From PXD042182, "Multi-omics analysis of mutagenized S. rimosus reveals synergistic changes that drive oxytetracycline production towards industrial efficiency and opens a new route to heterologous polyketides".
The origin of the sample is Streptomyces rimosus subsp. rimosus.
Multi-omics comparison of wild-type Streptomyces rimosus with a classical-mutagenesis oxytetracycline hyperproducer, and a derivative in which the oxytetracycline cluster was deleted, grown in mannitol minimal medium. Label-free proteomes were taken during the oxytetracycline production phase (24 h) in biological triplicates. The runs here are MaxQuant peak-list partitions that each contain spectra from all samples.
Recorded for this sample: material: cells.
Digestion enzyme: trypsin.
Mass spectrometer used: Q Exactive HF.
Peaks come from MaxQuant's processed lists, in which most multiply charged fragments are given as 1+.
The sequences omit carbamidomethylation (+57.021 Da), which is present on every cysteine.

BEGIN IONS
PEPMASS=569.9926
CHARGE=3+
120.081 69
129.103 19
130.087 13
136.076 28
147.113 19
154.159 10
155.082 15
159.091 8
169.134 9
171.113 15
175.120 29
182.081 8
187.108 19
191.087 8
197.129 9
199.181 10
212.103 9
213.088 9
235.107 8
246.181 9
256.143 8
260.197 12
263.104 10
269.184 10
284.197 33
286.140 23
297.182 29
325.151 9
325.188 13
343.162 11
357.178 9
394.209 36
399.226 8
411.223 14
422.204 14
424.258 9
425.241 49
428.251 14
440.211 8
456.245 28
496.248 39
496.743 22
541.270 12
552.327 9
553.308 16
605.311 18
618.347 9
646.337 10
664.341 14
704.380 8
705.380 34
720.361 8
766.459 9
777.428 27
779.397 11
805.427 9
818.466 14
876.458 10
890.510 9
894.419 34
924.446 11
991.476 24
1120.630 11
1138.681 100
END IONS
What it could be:
* VPHATSALLLSSDGLVK (prob. 99%)
PTMs: none
Formula: C76H130N20O24
Calculated mass: 1706.9567 Da
Error: -0.4 ppm
Intensity explained: 17%
Source protein: Roadblock/LC7 domain protein (SRIMR7_05655, A0ABY3YV11)
Protein positions: 31-47
Protein's organism: Streptomyces rimosus
Measured neutral mass: 1706.956 Da
Annotation: 129.10 [y1-H2O]; 130.09 [y1-NH3]; 147.11 [y1]; 169.13 [a2]; 197.13 [b2]; 246.18 [y2]; 618.35 [y6]; 646.34 [b7-H2O]; 664.34 [b7]; 705.38 [y7]; 777.43 [b8]; 818.47 [y8]; 890.51 [b9]